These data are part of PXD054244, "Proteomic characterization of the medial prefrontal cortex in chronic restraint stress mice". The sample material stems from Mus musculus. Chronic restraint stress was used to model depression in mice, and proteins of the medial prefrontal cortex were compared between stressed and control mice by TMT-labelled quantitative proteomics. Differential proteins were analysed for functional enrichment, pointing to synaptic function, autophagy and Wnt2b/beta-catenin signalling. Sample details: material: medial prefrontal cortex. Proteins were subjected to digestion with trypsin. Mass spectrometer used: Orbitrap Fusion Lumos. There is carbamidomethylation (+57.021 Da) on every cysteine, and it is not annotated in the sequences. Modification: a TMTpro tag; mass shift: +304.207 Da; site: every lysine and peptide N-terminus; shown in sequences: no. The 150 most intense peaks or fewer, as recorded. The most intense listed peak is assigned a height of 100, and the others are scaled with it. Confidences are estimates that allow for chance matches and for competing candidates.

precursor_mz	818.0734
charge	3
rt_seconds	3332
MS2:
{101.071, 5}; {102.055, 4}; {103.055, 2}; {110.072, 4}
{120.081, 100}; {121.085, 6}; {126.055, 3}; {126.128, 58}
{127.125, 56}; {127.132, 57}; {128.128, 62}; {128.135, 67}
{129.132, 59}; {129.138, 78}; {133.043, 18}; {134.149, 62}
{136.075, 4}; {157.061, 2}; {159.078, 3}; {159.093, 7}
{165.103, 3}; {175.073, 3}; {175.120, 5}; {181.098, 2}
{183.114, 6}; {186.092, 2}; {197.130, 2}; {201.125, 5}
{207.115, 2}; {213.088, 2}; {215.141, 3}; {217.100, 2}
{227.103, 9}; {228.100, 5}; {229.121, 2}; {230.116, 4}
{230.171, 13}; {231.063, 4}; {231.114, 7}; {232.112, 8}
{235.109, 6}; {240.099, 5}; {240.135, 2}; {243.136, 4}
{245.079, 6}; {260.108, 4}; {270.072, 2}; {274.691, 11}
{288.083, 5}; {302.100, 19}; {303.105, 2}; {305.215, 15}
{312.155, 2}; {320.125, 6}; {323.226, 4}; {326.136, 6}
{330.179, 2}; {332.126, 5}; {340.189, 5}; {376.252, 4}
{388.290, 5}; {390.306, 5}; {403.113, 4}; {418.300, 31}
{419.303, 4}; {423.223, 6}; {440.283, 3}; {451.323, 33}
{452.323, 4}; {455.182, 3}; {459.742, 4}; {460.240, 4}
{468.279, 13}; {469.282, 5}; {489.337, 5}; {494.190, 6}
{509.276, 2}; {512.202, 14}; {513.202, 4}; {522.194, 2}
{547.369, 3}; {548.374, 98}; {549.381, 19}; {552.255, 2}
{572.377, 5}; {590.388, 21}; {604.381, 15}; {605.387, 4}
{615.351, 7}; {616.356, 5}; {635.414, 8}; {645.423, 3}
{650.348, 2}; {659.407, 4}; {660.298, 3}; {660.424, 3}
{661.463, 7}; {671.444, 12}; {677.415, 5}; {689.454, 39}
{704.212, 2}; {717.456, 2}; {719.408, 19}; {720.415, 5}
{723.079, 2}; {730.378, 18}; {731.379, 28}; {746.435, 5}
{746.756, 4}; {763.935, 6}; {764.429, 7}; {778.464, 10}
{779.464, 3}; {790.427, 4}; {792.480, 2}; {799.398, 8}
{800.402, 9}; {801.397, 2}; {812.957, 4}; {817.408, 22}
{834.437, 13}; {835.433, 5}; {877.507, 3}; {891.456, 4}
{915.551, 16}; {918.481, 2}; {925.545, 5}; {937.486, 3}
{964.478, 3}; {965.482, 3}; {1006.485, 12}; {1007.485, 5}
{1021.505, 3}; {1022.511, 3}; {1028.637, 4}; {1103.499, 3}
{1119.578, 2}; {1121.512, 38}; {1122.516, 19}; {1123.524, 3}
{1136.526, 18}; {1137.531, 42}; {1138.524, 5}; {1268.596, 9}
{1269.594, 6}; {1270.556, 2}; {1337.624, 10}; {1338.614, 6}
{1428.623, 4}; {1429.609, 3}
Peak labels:
451.32 y1 +K
548.37 y2 +P
274.69 y2^2
677.42 y3 +E
778.46 y4 +T
925.55 y5 +F
418.30 b1 +I
604.38 b2 +W
719.41 b3 +D
834.44 b4 +D
891.46 b5 +G
1006.49 b6 +D
1121.51 b7 +D
1428.62 b9 +FC
659.41 y3-18
1103.50 b7-18
390.31 a1
227.10 internal EP
231.06 internal DD
232.11 internal CV-28
260.11 internal CV
288.08 internal DDG
403.11 internal DDGD
102.06 imm(E)
120.08 imm(F)
133.04 imm(C(cam))
159.09 imm(W)
305.22 intact tag
126.13 reporter ion
127.13 reporter ion
127.13 reporter ion
128.13 reporter ion
128.14 reporter ion
129.13 reporter ion
129.14 reporter ion
134.15 reporter ion
121.09 imm(F) 13C
419.30 b1 13C
452.32 y1 13C
549.38 y2 13C
605.39 b2 13C
720.42 b3 13C
779.46 y4 13C
835.43 b4 13C
1007.49 b6 13C
1122.52 b7 13C
1123.52 b7 13C2
Peptide: IWDDGDDFCVFTEPK
Confidence: very high
Formula: C99[13C]14H164N20[15N]4O34S
Cleavages seen: 13 of 14
Source protein: Putative ATP-dependent RNA helicase DHX57 (Dhx57, Q6P5D3)
Protein positions: 58-72
Taxon: Mus musculus
Neutral mass: 2451.198 Da